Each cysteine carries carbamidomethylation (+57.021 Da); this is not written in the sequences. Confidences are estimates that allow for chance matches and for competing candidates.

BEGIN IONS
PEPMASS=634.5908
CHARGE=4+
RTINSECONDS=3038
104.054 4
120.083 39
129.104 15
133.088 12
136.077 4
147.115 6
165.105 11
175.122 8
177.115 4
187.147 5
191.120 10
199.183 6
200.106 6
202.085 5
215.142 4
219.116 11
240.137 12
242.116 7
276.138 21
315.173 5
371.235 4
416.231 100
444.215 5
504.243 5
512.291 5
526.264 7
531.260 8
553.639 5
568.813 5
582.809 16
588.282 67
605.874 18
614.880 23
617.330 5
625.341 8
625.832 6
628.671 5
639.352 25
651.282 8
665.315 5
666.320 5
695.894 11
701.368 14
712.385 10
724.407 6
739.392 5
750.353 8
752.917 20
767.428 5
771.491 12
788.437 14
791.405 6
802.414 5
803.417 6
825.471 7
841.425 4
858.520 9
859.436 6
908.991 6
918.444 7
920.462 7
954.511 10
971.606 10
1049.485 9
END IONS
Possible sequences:
- FQLAGHHPYILIGGATGTIGDPSGR (high, 99%)
Modified residues: none
Formula: C114H175N33O33
Monoisotopic mass: 2534.3030 Da
Precursor error: +12.2 ppm
Explained intensity: 56%
Precursor neutral mass: 2534.334 Da
Stretches of unproven order: F1-Q2, L3-H7, P8-Y9, P22-G24
Labelled peaks:
175.122,y(1)
416.231,y(4)
531.260,y(5)
588.282,y(6)
701.368,y(7)
802.414,y(8)
859.436,y(9)
276.138,b(2)
791.405,b(7)
526.264,b(9)^2+
582.809,b(10)^2+
639.352,b(11)^2+
695.894,b(12)^2+
724.407,b(13)^2+
752.917,b(14)^2+
788.437,b(15)^2+
200.106,y(4)-NH3^2+
841.425,y(9)-H2O
908.991,b(18)-H2O^2+
187.147,internal-TI-CO
215.142,internal-TI
242.116,internal-PSG
120.083,imm F
136.077,imm Y
Probable second peptide in the scan: FAMDWNAAVDK, 2+, precursor 634.30. Ions: y(1) 147.115, b(2) 219.116, y(6) 617.330, y(7) 803.417, y(8) 918.444, y(9) 1049.485

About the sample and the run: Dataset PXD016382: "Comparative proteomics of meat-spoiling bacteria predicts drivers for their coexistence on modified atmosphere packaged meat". Sample details: material: bacterial cells; medium: meat simulation medium; time: exponential growth phase. Digestion enzyme: trypsin. MS instrument: Q Exactive HF-X | fragmentation: HCD.